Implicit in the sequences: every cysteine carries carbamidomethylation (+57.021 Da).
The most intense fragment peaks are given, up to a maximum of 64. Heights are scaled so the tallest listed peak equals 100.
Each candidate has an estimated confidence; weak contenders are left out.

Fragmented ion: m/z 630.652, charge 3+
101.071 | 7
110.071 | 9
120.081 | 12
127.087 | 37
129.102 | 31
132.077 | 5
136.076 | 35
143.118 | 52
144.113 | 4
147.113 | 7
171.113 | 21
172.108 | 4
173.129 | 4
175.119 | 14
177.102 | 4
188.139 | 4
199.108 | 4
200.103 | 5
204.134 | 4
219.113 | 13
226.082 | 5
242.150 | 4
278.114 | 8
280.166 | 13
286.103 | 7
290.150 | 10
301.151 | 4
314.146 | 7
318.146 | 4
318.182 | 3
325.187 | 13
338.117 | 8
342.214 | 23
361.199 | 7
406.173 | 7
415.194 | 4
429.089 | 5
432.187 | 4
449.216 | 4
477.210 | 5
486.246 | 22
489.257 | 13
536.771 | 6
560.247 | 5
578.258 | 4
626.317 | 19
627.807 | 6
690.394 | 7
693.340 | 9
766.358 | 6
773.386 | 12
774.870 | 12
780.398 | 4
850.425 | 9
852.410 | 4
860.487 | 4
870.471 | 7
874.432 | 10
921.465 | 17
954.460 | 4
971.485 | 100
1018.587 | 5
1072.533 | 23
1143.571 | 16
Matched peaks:
  175.12 y1
  361.20 y2
  489.26 y3
  626.32 y4
  773.39 y5
  874.43 y6
  971.49 y7
  486.25 y7++
  1072.53 y8
  536.77 y8++
  1143.57 y9
  693.34 y11++
  774.87 y12++
  342.21 b3
  954.46 y7-NH3
  627.81 y10-NH3++
  766.36 y12-NH3++
  325.19 b3-NH3
  171.11 int(TP-CO)
  172.11 int(QA-CO)
  199.11 int(TP)
  200.10 int(QA)
  278.11 int(YN)
  301.15 int(QAT)
  314.15 int(NQA)
  406.17 int(YNQ)
  415.19 int(NQAT)
  477.21 int(YNQA)
  101.07 imm(Q)
  110.07 imm(H)
  120.08 imm(F)
  136.08 imm(Y)
ID: (+43.01)-GLKYNQATPTFHQWR
Match probability: 0.98
Molecular formula: C86H124N26O23 | Explained intensity: 60% | Cleavages seen: 11 of 14 | Protein's organism: Homo sapiens | Observed mass: 1888.934 Da | Order not fixed by the main ion series: G1-K3, N5-Q6

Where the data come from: organism=Homo sapiens. Recorded for this sample: clinical group: histologically normal; time: adult; material: CD4+ T cells; extract: SDS-PAGE gel protein fractionation; method: gel fractionation, LTQ Orbitrap Velos; fraction: 29. Enzyme: trypsin. The fragments were produced by HCD.